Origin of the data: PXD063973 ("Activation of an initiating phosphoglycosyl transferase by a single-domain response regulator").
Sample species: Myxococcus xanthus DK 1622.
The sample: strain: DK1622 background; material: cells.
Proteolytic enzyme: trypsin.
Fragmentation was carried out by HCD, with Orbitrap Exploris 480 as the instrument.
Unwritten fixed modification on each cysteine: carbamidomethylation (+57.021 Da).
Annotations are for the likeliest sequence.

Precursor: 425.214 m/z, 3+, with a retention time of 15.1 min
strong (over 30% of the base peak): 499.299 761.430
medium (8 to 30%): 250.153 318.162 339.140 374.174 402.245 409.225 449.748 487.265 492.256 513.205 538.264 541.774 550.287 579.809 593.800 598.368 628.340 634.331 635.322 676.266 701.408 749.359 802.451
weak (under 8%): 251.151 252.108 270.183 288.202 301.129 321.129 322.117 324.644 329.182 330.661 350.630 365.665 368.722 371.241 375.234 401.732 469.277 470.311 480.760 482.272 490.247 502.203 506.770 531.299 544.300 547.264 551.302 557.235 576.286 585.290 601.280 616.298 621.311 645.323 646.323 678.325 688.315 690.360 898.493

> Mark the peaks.
288.202 -> y2 +LR | 402.245 -> y3 +N | 499.299 -> y4 +P | 250.153 -> y4++ | 598.368 -> y5 +V | 761.430 -> y6 +Y | 898.493 -> y7 +H | 449.748 -> y7++ | 506.770 -> y8++ +N | 550.287 -> y9++ +S | 593.800 -> y10++ +S | 513.205 -> b5 | 676.266 -> b6 +Y | 482.272 -> y4-NH3 | 541.774 -> y9-NH3++ | 585.290 -> y10-NH3++ | 252.108 -> internal NH | 301.129 -> internal HY | 321.129 -> internal SNH-H2O | 339.140 -> internal SNH | 502.203 -> internal SNHY

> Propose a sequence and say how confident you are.
SSSNHYVPNLR
Match confidence: 99%
Competing matches: n/a

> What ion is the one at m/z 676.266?
m/z 676.266 represents b6, namely the first 6 residues (SSSNHY), charge 1+.

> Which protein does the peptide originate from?
Acyl-CoA dehydrogenase (MXAN_0422, Q1DF80), residues 2 to 12.